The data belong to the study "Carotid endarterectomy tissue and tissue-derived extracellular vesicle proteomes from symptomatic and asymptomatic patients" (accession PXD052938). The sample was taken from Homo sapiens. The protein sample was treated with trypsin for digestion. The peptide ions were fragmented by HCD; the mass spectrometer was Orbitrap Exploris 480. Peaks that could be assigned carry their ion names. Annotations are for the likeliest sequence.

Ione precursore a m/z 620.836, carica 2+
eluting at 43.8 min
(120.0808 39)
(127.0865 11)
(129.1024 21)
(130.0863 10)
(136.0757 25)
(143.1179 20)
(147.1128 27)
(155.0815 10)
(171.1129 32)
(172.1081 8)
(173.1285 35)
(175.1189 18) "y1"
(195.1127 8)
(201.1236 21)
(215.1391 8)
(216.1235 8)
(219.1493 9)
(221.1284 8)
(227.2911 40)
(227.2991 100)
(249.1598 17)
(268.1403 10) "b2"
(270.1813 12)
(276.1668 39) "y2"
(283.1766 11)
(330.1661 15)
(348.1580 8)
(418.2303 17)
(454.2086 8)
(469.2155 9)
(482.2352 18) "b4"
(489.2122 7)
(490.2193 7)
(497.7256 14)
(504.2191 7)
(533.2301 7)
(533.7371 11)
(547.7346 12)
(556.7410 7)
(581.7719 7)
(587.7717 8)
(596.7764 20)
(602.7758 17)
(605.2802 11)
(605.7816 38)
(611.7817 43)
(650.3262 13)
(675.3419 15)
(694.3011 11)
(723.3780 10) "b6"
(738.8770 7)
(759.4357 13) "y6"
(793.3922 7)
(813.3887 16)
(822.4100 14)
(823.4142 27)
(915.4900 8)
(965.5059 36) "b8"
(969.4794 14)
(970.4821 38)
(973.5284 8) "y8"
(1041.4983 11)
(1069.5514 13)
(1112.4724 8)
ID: (-17.03)-QRVDQILETR
How sure: good, 90%
Chemical formula: C52H89N17O18 | Measured neutral mass: 1239.657 Da | Residues the ladder does not order: Q1-R2, V3-D4, Q5-I6, L7-E8
Looks chimeric with: VAVFFSNTPTR/2 at m/z 619.83, with b2 171.1129, b3 270.1813, y6 675.3419, y7 822.4100, y8 969.4794